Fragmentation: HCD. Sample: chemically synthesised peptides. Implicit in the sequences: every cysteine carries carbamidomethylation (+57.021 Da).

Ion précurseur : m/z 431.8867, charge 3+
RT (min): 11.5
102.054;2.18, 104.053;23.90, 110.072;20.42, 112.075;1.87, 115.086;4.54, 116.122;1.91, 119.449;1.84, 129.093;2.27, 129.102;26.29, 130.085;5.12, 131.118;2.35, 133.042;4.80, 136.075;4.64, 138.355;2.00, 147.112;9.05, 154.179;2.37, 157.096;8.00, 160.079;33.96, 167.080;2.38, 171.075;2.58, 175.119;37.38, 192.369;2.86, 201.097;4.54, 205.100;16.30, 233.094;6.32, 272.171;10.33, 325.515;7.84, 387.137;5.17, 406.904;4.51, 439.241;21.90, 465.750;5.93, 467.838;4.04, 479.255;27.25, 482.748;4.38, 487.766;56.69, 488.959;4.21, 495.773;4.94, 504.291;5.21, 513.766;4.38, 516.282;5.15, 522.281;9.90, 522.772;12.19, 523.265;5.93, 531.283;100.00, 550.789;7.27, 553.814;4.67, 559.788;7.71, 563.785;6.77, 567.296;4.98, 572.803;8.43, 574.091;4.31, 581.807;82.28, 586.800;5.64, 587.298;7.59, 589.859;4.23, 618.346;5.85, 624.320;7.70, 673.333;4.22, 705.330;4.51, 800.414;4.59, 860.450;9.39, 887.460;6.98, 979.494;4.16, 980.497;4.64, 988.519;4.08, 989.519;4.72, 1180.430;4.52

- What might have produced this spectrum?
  {"MTSPPRGPGTHR": "secure"}

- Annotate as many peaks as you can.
  m/z 531.283: y10 2+
m/z 581.807: y11 2+
m/z 487.766: y9 2+
m/z 175.119: y1
m/z 479.255: y9-NH3 2+
m/z 104.053: imm(M)
m/z 439.241: y8 2+
m/z 110.072: imm(H)
m/z 205.100: a2
m/z 522.772: y10-NH3 2+
m/z 522.281: y10-H2O 2+
m/z 860.450: y8-NH3
m/z 572.803: y11-H2O 2+
m/z 325.515: y9 3+
m/z 624.320: y6
m/z 233.094: b2
m/z 567.296: y5